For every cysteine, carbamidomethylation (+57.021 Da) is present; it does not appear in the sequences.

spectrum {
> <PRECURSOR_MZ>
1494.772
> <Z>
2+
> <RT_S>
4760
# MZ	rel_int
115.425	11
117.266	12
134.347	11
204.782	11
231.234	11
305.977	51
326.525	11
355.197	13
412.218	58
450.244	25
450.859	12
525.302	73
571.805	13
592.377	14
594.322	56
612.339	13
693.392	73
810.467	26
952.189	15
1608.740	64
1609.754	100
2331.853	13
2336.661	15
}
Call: (ac)-ALQGISVVELSGLAPGPFCAMVLADFGAR - probable, 90%
PTMs: acetylation on the N-terminus
Formula: C134H214N34O39S2
Intensity explained: 48%
Bonds covered: 6 of 28
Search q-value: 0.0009
Protein: Alpha-methylacyl-CoA racemase (AMACR, Q9UHK6)
Protein positions: 2-30
Precursor neutral mass: 2987.529 Da
Annotated peaks: b3 355.197, b4 412.218, y4 450.244, b5 525.302, b6-H2O 594.322, b6 612.339, b7-H2O 693.392, b8 810.467

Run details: The sample was prepared from Homo sapiens. Experimental condition: run type: fraction series; material: kidney cortex biopsy, pooled; fraction: gel slice 15. Proteins were proteolysed with trypsin. Run on Q Exactive HF.